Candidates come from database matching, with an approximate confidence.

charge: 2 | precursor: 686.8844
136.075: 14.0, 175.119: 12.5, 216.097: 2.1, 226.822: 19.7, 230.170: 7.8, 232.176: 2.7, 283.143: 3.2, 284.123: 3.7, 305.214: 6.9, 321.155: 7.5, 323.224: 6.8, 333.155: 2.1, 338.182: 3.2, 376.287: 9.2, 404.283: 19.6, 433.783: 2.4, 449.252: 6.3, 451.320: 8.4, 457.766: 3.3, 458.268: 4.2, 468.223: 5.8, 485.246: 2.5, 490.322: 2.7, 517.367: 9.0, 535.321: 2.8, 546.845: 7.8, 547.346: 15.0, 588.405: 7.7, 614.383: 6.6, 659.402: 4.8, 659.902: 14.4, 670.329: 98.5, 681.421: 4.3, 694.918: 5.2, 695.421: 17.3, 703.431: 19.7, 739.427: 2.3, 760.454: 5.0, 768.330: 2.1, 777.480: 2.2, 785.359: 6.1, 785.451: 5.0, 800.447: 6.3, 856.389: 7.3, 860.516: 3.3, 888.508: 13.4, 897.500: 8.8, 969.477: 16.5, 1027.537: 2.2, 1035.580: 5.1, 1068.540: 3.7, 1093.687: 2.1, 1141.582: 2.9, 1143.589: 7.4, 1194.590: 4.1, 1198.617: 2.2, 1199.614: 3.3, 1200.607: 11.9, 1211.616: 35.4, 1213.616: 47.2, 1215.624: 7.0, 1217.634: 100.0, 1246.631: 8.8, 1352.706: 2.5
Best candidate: [TMTpro]-VLADGQFYR
Confidence in the match: 90%
Alternative assignments: nothing close
Elemental formula: C57[13C]7H98N14[15N]2O17 | Precursor mass error: +5.2 ppm | Precursor neutral mass: 1371.754 Da | Order not fixed by the main ion series: none
Matched peaks:
136.075: 14.0 [immonium Y], 175.119: 12.5 [y1], 216.097: 2.1 [?], 226.822: 19.7 [?], 230.170: 7.8 [?], 232.176: 2.7 [?], 283.143: 3.2 [?], 284.123: 3.7 [?], 305.214: 6.9 [cleaved tag], 321.155: 7.5 [y2-NH3], 323.224: 6.8 [?], 333.155: 2.1 [int GQF], 338.182: 3.2 [y2], 376.287: 9.2 [a1], 404.283: 19.6 [b1], 433.783: 2.4 [?], 449.252: 6.3 [?], 451.320: 8.4 [?], 457.766: 3.3 [?], 458.268: 4.2 [?], 468.223: 5.8 [y3-NH3], 485.246: 2.5 [y3], 490.322: 2.7 [?], 517.367: 9.0 [b2], 535.321: 2.8 [?], 546.845: 7.8 [?], 547.346: 15.0 [?], 588.405: 7.7 [b3], 614.383: 6.6 [?], 659.402: 4.8 [?], 659.902: 14.4 [?], 670.329: 98.5 [y5], 681.421: 4.3 [?], 694.918: 5.2 [?], 695.421: 17.3 [?], 703.431: 19.7 [b4], 739.427: 2.3 [?], 760.454: 5.0 [b5], 768.330: 2.1 [y6-NH3], 777.480: 2.2 [?], 785.359: 6.1 [y6], 785.451: 5.0 [?], 800.447: 6.3 [?], 856.389: 7.3 [y7], 860.516: 3.3 [a6], 888.508: 13.4 [b6], 897.500: 8.8 [?], 969.477: 16.5 [y8], 1027.537: 2.2 [?], 1035.580: 5.1 [b7], 1068.540: 3.7 [?], 1093.687: 2.1 [?], 1141.582: 2.9 [?], 1143.589: 7.4 [?], 1194.590: 4.1 [?], 1198.617: 2.2 [?], 1199.614: 3.3 [?], 1200.607: 11.9 [?], 1211.616: 35.4 [?], 1213.616: 47.2 [?], 1215.624: 7.0 [?], 1217.634: 100.0 [?], 1246.631: 8.8 [?], 1352.706: 2.5 [?]

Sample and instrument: The protein sample was treated with trypsin for digestion. The instrument in this experiment was Orbitrap Fusion Lumos.